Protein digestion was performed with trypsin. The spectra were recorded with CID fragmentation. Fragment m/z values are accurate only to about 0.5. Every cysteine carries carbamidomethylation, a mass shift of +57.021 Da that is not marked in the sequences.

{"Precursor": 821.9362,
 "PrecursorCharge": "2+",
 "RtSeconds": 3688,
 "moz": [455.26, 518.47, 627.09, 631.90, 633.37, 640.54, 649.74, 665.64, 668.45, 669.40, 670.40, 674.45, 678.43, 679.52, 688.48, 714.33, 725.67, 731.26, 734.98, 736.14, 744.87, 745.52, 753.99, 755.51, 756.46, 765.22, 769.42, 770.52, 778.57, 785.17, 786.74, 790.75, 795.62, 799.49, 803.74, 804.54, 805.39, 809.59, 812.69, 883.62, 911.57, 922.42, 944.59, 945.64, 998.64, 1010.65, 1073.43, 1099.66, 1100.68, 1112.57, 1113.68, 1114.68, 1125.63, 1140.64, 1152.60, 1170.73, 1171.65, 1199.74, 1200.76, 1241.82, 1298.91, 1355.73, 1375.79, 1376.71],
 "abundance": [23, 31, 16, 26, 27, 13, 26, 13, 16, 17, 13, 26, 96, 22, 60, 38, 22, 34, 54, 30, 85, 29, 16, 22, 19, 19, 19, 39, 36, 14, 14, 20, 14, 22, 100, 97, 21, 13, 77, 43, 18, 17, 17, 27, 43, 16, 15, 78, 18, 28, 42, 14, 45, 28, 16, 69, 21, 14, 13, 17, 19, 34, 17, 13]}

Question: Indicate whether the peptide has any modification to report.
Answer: Yes, the peptide bears a heavy SILAC label on K16.

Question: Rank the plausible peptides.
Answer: SSIGGAATDLHDHLIK[+8.0142]
Chance of being right: 0.99

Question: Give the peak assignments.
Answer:
  518.47 y4
  633.37 y5
  770.52 y6
  883.62 y7
  998.64 y8
  1099.66 y9
  1170.73 y10
  1241.82 y11
  1298.91 y12
  1355.73 y13
  678.43 y13++
  734.98 y14++
  778.57 y15++
  1010.65 b11
  1125.63 b12
  1375.79 b14
  688.48 b14++
  455.26 b6-H2O
  812.69 precursor-H2O++
  1100.68 y9 iso1
  1171.65 y10 iso1
  1376.71 b14 iso1